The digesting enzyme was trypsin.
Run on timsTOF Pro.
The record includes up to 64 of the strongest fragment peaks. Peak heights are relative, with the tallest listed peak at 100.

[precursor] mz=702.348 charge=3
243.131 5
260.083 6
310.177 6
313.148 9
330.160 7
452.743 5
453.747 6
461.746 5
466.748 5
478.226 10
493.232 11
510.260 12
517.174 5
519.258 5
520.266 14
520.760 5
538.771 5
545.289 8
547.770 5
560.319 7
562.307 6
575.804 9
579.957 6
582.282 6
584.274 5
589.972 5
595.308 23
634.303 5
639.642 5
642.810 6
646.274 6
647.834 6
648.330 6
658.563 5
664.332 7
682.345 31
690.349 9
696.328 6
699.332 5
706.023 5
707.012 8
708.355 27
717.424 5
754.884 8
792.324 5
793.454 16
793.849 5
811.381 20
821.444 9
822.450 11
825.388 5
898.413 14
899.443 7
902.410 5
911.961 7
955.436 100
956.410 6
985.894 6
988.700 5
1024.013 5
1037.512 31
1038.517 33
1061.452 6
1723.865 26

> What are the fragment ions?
{"y_2": 310.177, "y_5": 595.308, "y_6": 682.345, "y_7": 811.381, "y_8": 898.413, "y_9": 955.436, "y_9(2+)": 478.226, "y_12(2+)": 642.810, "y_13(2+)": 699.332, "b_5": 545.289, "b_6": 708.355, "b_7": 821.444, "b_8(2+)": 461.746, "b_9": 1037.512, "b_9(2+)": 519.258, "b_10(2+)": 575.804, "b_12(2+)": 647.834, "y_6-H2O": 664.332, "b_3-H2O": 313.148, "b_6-H2O": 690.349, "b_8-H2O(2+)": 452.743, "b_9-H2O(2+)": 510.260, "int. YLTD": 493.232, "b_12(2+)+i": 648.330, "b_9+i": 1038.517}

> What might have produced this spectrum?
SDKITYLTDIGSESGDLYK
Assignment confidence: 99%

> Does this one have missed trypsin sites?
1, C-terminal to K3.

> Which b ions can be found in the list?
b5, b6, b7, b8, b9, b10 and b12.